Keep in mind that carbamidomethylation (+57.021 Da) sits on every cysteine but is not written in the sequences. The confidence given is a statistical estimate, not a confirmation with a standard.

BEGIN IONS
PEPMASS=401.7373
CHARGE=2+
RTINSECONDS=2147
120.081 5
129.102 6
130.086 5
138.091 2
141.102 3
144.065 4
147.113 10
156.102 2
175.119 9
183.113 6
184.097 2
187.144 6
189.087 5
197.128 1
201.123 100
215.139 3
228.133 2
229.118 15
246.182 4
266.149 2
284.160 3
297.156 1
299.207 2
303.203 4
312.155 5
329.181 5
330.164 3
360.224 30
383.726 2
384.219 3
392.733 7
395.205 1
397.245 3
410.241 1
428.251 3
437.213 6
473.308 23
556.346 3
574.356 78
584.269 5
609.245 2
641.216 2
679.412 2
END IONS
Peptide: DLTLGGVK
Confidence: confident
Modifications: none
Molecular formula: C35H63N9O12
Calculated mass: 801.4596 Da
Error: +0.5 ppm
Intensity explained: 80%
Cleavages seen: 6 of 7
Protein: DNA-directed RNA polymerase III subunit RPC4 (POLR3D, P05423)
Location: 47-54
Organism: Homo sapiens
Neutral mass: 801.460 Da
Residues whose order the peaks leave open: D1-L2
Annotation: 147.113: y1+ | 246.182: y2+ | 303.203: y3+ | 360.224: y4+ | 473.308: y5+ | 574.356: y6+ | 229.118: b2+ | 330.164: b3+ | 129.102: y1-H2O+ | 130.086: y1-NH3+ | 556.346: y6-H2O+ | 312.155: b3-H2O+ | 201.123: a2+ | 392.733: parent-H2O++ | 187.144: int. LT-CO | 197.128: int. LT-H2O | 215.139: int. LT | 228.133: int. LGG | 329.181: int. TLGG

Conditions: Derived from Homo sapiens. Proteins were digested with trypsin. The spectra were recorded with HCD fragmentation.